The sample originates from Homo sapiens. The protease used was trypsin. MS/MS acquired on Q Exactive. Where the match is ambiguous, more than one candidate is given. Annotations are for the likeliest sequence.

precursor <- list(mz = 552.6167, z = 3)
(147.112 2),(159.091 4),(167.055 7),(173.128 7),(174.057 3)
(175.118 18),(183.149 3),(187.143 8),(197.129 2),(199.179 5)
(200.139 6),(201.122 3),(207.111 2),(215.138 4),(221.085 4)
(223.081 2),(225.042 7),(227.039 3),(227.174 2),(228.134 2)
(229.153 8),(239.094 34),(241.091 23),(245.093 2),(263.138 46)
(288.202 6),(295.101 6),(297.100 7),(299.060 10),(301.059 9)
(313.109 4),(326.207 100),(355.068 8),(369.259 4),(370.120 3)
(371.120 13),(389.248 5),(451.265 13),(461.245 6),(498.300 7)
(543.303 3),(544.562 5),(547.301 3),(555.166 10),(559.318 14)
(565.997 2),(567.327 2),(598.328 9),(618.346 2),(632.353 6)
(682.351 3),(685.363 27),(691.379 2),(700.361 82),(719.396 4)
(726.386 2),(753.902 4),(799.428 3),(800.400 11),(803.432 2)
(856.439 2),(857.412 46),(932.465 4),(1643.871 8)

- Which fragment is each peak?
  - 175.118: y1 +R
- 288.202: y2 +I
- 451.265: y3 +Y
- 598.328: y4 +F
- 685.363: y5 +S
- 857.412: y7 +GD
- 369.259: b3 +RIV
- 498.300: b4 +E
- 700.361: b6 +SD
- 799.428: b7 +V
- 567.327: b5-H2O
- 682.351: b6-H2O

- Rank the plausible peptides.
  RIVESDVGDSFYIR (99%)

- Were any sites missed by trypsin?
  missed=1; after R1.